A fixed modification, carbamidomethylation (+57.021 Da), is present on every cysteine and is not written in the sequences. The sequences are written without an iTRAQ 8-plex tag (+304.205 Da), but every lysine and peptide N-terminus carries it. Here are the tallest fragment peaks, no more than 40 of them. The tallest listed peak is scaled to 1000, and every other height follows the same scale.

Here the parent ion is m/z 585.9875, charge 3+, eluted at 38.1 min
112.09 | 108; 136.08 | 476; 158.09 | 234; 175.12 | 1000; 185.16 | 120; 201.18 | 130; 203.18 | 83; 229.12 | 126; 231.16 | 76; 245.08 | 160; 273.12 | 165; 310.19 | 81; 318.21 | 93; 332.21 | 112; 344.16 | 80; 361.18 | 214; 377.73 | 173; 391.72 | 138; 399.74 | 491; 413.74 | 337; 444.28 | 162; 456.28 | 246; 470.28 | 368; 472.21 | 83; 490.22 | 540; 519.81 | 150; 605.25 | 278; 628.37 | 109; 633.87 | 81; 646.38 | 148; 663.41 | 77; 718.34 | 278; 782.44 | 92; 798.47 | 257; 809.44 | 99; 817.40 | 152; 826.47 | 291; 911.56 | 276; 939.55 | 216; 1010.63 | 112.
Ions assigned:
175.12 → y1
361.18 → y3
490.22 → y4
605.25 → y5
718.34 → y6
817.40 → y7
231.16 → b1++
663.41 → b3
332.21 → b3++
826.47 → b4
413.74 → b4++
939.55 → b5
470.28 → b5++
519.81 → b6++
633.87 → b8++
158.09 → y1-NH3
273.12 → y2-NH3
344.16 → y3-NH3
472.21 → y4-H2O
646.38 → b3-NH3
809.44 → b4-NH3
798.47 → a4
911.56 → a5
229.12 → internal LD
245.08 → internal DE
112.09 → Imm-R-NH3
136.08 → Imm-Y
Peptide call: RTTYLVLDEADR
Probability: 0.99
Other possibilities: none
PTMs: only the fixed ones; Formula: C69[13C]7H126N21[15N]O25; Error: -3.6 ppm; Measured neutral mass: 1754.941 Da

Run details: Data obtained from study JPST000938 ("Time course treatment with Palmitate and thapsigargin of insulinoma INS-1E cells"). Species sampled: Rattus rattus. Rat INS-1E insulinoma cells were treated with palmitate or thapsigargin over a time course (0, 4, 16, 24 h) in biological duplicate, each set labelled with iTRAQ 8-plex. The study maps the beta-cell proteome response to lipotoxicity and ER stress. Digestion of the proteins employed trypsin. Spectra from LTQ Orbitrap Velos, fragmentation method HCD.